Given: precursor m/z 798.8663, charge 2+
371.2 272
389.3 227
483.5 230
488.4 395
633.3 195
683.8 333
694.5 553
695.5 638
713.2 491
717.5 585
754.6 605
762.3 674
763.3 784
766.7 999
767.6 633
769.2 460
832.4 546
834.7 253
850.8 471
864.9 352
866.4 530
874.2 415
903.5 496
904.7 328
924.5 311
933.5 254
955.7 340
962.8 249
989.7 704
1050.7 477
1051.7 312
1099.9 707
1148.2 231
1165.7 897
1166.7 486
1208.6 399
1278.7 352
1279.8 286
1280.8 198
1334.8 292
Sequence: GNM[Oxidation]IDM[Oxidation]ADTQVEIK
ID confidence: 99%
Next best: none
Elemental formula: C64H109N17O26S2
Precursor mass error: +0.6 ppm
Bonds covered: 8 of 13
Observed mass: 1595.718 Da
Order not fixed by the main ion series: G1-M3, T9-Q10, E12-K14
Peaks accounted for:
- y3, 389.3
- y4, 488.4
- y6, 717.5
- y7, 832.4
- y8, 903.5
- y9, 1050.7
- y10, 1165.7
- y11, 1278.7
- b6, 694.5
- b11, 1208.6
- y3-H2O, 371.2
- y8 isotope, 904.7
- y9 isotope, 1051.7
- y10 isotope, 1166.7
- y11 isotope, 1279.8

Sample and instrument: Sample organism: Arabidopsis thaliana. Proteins were subjected to digestion with trypsin. Instrument for these spectra: LTQ Orbitrap Velos. Fragments were measured at unit resolution, so match them within 0.5 m/z.